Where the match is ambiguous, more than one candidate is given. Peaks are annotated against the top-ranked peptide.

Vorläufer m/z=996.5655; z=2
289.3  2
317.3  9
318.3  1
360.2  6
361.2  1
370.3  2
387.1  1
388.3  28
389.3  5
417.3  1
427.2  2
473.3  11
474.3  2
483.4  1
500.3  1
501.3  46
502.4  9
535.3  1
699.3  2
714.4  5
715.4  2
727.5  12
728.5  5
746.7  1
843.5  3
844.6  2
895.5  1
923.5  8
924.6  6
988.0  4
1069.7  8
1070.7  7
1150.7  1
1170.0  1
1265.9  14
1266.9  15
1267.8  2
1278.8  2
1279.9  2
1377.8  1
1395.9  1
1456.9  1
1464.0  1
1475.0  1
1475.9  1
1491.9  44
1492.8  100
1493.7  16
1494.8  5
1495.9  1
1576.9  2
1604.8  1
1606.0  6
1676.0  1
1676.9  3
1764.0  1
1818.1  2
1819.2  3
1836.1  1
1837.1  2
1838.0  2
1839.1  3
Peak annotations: 714.4: y6, 843.5: y7 +E, 1069.7: y9 +PE, 1265.9: y11 +PV, 1491.9: y13 +PE, 317.3: b1 +(tmt)-S, 388.3: b2 +A, 501.3: b3 +I, 727.5: b5 +PE, 923.5: b7 +PV, 1278.8: b10 +PEE, 1818.1: b15, 360.2: a2, 473.3: a3, 699.3: a5, 389.3: b2 isotope, 502.4: b3 isotope, 715.4: y6 isotope, 728.5: b5 isotope, 844.6: y7 isotope, 924.6: b7 isotope
Proposed sequence: (tmt)-SAIPEPVPEEALLIER, 99%
Chemical formula: C87[13C]4H151N20[15N]O28 | Share of listed intensity explained: 52% | Bond coverage: 8 of 15 | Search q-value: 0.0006 | From protein: Ribosomal protein L1 (PAPYR_10299, A0ABQ8UA40) | Residues: 264-279 | Neutral mass: 1991.116 Da | Peptide ends: one end was not made by the enzyme

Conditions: Taxon: Paratrimastix pyriformis. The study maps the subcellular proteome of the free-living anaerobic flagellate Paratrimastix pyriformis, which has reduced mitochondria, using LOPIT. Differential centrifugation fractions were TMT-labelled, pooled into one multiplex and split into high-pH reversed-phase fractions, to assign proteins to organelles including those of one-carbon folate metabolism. Sample details: material: cells; tmt channels: differential centrifugation subcellular fractions (LOPIT). Digestion: trypsin. Instrument and fragmentation method: Orbitrap Fusion, CID. Low-resolution MS/MS; allow 0.5 m/z on fragment masses.